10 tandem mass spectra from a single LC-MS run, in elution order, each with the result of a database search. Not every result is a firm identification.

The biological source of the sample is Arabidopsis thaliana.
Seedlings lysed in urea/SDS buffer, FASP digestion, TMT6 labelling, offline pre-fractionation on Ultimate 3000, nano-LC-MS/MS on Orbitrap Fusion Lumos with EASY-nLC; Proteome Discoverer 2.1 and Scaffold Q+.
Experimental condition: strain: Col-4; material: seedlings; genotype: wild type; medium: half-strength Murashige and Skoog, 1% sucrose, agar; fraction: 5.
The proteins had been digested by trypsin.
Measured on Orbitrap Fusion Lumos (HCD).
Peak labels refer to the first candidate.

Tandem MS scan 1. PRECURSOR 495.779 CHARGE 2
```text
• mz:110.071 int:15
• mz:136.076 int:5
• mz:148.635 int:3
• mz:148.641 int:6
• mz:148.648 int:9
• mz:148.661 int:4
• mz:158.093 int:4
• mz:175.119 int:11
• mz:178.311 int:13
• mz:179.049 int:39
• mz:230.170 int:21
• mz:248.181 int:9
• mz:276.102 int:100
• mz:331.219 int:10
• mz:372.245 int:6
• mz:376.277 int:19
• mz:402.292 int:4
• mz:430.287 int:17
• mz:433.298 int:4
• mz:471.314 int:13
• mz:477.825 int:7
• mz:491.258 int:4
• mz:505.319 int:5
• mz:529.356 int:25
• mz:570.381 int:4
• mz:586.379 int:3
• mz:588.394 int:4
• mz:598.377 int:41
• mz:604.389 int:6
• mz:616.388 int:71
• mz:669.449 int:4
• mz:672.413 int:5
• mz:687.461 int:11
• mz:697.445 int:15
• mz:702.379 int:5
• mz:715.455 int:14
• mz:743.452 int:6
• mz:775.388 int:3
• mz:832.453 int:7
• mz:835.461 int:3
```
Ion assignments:
ion	m/z
y1	179.049
y2	276.102
b1	331.219
b2	430.287
b3	529.356
b4	616.388
b5	715.455
b4-H2O	598.377
b5-H2O	697.445
a2	402.292
a4	588.394
a5	687.461
cleaved tag	230.170
Ranking:
- [TMT6plex]-TVVSVPC[Carbamidomethyl] (0.99)
Modifications: a TMT 6/10/11-plex tag on the N-terminus and carbamidomethylation on C7; Elemental formula: C40[13C]4H76N9[15N]O13S; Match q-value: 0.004; Termini: one end was not made by the enzyme; Residues the ladder does not order: none

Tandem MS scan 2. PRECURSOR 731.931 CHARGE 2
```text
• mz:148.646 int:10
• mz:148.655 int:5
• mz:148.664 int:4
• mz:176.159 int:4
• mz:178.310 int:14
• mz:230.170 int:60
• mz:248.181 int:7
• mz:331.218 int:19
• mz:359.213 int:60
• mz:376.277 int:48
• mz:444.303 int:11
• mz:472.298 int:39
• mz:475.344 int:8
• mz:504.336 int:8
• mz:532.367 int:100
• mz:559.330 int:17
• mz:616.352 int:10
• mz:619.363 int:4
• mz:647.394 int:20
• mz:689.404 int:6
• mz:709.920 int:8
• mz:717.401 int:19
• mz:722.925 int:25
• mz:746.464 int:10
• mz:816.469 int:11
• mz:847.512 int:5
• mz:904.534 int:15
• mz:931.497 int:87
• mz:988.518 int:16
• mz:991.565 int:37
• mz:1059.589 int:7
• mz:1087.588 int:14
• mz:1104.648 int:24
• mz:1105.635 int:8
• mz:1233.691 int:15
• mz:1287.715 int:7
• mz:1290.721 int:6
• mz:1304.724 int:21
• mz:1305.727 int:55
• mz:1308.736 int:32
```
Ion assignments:
ion	m/z
y1	376.277
y2	475.344
y3	532.367
y4	647.394
y5	746.464
y6	847.512
y7	904.534
y8	991.565
y9	1104.648
b1	359.213
b2	472.298
b3	559.330
b4	616.352
b5	717.401
b6	816.469
b7	931.497
b8	988.518
b9	1087.588
a1	331.218
a2	444.303
a5	689.404
a9	1059.589
prec-H2O++	722.925
cleaved tag	230.170
Ranking:
- [TMT6plex]-EISGTVN[Deamidated]GVK[TMT6plex] (0.99)
Modifications: a TMT 6/10/11-plex tag on the N-terminus, deamidation on N7 and a TMT 6/10/11-plex tag on K10; Elemental formula: C58[13C]8H113N13[15N]2O21; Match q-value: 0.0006; Residues the ladder does not order: none

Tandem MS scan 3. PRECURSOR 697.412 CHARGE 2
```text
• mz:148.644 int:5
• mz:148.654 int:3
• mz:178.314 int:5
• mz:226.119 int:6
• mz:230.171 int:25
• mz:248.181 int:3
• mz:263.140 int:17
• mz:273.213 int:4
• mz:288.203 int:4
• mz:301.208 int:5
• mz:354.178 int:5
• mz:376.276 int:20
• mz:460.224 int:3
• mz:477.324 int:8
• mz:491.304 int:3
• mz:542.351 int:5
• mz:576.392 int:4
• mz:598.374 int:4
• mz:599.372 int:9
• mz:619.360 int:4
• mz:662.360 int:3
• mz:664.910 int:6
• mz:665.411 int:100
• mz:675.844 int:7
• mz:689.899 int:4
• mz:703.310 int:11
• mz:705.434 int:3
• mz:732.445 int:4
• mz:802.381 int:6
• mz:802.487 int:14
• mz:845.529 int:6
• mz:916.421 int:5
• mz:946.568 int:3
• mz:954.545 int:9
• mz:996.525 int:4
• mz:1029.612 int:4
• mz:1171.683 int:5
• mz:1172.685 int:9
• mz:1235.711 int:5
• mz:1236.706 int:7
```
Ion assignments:
ion	m/z
y1	376.276
y2	491.304
y3	619.360
y4	732.445
y5	845.529
y6	946.568
b1	301.208
y7-CH4SO	1029.612
b4-CH4SO	598.374
b7-CH4SO	954.545
a1	273.213
prec-CH4SO++	665.411
cleaved tag	230.171
Ranking:
- [TMT6plex]-AM[Oxidation]TLLQDK[TMT6plex] (0.90)
Modifications: a TMT 6/10/11-plex tag on the N-terminus, oxidation on M2 and a TMT 6/10/11-plex tag on K8; Elemental formula: C55[13C]8H110N12[15N]2O18S; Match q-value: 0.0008; Termini: one end was not made by the enzyme; Residues the ladder does not order: none

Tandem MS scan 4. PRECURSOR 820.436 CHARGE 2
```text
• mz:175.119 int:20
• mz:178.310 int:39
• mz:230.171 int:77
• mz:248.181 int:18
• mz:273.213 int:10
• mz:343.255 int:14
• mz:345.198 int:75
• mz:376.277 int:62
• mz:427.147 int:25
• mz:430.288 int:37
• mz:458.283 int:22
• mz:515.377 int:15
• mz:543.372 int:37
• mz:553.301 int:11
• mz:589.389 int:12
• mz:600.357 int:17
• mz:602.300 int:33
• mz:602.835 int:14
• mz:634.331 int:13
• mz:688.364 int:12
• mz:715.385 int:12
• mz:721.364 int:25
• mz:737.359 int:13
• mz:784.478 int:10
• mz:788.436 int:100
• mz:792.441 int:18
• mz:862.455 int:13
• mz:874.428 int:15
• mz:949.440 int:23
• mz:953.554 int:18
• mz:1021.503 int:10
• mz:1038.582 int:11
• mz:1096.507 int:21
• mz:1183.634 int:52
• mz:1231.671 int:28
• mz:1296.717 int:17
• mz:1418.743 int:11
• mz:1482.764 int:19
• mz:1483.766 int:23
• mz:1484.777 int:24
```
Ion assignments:
ion	m/z
y1	376.277
y6	1038.582
b3	602.300
b4	715.385
b5	862.455
cleaved tag	230.171
Ranking:
- [TMT6plex]-EQDIFWTDK[TMT6plex] (0.35)
- something unlisted (0.65)

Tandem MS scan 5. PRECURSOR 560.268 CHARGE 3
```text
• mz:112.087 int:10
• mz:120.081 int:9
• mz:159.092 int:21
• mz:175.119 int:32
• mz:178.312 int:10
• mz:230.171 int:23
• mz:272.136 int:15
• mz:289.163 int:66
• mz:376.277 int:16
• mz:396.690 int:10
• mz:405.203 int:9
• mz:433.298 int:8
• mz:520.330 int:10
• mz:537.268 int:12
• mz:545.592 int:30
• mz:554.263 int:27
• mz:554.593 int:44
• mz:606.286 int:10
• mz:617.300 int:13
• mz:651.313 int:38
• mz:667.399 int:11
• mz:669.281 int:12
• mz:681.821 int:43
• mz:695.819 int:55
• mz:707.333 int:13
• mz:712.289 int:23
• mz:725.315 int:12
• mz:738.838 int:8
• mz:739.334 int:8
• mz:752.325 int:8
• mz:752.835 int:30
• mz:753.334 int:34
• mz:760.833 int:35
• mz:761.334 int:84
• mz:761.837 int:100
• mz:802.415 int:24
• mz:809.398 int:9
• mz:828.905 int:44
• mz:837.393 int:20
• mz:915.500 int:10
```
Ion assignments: none
Ranking: not identified

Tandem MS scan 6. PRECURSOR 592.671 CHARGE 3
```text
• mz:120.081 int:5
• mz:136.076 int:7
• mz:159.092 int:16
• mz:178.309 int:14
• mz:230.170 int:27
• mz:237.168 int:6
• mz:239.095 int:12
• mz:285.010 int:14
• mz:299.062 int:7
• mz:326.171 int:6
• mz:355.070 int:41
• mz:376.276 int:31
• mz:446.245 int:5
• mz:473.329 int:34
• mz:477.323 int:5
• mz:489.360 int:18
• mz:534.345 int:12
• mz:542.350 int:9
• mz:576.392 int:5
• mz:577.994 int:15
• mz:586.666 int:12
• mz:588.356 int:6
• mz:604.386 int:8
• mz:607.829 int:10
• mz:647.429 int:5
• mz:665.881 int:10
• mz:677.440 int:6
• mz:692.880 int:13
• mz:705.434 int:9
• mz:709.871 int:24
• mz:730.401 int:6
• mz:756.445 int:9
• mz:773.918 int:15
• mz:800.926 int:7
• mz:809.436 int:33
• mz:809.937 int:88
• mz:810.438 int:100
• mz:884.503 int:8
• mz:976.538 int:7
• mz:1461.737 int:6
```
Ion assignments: none
Ranking: unassigned

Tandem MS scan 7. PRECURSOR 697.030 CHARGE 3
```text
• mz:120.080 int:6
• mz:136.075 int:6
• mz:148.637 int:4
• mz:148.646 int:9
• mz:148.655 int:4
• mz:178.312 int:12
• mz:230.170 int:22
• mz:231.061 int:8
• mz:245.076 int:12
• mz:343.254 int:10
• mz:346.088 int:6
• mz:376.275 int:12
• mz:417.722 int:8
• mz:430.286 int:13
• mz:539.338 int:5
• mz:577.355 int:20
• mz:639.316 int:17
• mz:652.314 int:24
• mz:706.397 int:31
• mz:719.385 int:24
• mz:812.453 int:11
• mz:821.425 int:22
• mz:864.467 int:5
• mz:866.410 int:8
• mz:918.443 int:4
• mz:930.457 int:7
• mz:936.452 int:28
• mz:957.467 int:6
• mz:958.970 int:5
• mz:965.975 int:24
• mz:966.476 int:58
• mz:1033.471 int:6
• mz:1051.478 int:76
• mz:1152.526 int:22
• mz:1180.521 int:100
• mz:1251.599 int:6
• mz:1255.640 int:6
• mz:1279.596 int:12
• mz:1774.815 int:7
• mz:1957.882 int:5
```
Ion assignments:
ion	m/z
y1	376.275
y2	539.338
y4	812.453
y9++	719.385
b4	652.314
b6	864.467
imm Y	136.075
cleaved tag	230.170
Ranking:
- [TMT6plex]-GYSDVLYLDC[Carbamidomethyl]IYK[TMT6plex] and a sodium ion in place of a proton (+21.982 Da), position not fixed by the fragments (0.40)
- something unlisted (0.60)

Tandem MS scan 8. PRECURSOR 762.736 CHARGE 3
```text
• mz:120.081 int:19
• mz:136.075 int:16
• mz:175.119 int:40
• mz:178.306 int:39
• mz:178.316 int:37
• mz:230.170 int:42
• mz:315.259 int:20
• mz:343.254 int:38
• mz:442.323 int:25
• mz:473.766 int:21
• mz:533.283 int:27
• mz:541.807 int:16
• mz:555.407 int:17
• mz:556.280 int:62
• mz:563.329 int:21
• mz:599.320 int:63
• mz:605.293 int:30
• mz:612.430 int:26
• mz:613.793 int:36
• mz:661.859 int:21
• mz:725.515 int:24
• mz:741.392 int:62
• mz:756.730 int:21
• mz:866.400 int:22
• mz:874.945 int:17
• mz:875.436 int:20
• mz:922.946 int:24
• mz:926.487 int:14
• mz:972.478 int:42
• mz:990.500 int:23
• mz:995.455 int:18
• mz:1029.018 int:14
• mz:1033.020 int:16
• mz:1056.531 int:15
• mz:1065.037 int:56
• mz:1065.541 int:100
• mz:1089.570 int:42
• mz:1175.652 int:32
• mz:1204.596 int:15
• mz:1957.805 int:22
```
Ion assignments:
ion	m/z
y1	175.119
y8	990.500
y9	1089.570
y10++	613.793
y15++	866.400
y16++	922.946
y17++	972.478
b1	343.254
b2	442.323
b3	555.407
b4	612.430
b5	725.515
y7-H2O	875.436
a1	315.259
prec-H2O+++	756.730
imm F	120.081
imm Y	136.075
cleaved tag	230.170
Ranking:
- [TMT6plex]-IVIGLYGDDVPQTVENFR + a sodium ion in place of a proton (+21.982 Da) (site open) (0.90)

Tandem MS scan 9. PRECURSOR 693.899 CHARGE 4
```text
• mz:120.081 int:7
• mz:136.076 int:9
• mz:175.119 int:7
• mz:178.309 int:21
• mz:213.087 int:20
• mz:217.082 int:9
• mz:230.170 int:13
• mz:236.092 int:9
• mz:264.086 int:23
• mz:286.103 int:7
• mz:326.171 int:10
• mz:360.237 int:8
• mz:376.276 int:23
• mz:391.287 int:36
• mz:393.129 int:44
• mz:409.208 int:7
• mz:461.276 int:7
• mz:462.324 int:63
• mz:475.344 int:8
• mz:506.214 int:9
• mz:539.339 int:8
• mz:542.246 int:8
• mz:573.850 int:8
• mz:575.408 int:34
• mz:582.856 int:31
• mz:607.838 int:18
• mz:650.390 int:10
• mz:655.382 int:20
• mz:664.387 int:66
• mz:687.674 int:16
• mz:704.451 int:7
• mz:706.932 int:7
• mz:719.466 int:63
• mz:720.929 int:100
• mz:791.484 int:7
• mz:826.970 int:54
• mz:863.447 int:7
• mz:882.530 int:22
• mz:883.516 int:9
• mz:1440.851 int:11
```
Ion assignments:
ion	m/z
y1	376.276
b5++	539.339
b6++	582.856
b7++	664.387
b8	1440.851
b8++	720.929
b10++	826.970
b11++	883.516
b6-H2O++	573.850
b7-H2O++	655.382
int. PD	213.087
int. TD	217.082
int. LPD	326.171
int. PDLTD	542.246
imm F	120.081
imm Y	136.076
cleaved tag	230.170
Ranking:
- [TMT6plex]-K[TMT6plex]FETLSYLPDLTDVELAK[TMT6plex] via the M+3 peak (0.65)
- something unlisted (0.35)

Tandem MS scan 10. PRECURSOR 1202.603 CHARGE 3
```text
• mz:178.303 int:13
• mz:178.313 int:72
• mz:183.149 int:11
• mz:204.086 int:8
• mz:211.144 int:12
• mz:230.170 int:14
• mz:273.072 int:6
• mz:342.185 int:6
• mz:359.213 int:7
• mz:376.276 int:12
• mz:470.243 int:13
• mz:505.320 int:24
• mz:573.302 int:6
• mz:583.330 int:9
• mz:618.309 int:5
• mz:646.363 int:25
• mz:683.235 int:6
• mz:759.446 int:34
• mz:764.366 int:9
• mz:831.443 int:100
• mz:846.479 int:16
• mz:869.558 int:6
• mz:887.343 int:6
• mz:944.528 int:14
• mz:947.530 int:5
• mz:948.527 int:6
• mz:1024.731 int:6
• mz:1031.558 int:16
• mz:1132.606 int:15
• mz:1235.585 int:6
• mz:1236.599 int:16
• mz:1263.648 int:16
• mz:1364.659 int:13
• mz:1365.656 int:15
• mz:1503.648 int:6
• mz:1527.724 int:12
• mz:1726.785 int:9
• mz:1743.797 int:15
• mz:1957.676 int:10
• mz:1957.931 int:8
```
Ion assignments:
ion	m/z
y1	376.276
y2	505.320
y5	831.443
y6	944.528
y7	1031.558
y8	1132.606
y9	1263.648
b4	646.363
b5	759.446
b6	846.479
b7	947.530
b9	1236.599
b10	1364.659
b11	1527.724
b13	1743.797
b13-NH3	1726.785
int. PL-CO	183.149
int. PL	211.144
cleaved tag	230.170
b7 isotope	948.527
b10 isotope	1365.656
Ranking:
- [TMT6plex]-SITDISTC[Carbamidomethyl]EQYSEPLM[Oxidation]QLMTSLPNDEK[TMT6plex] via the M+1 peak (0.80)
- something unlisted (0.20)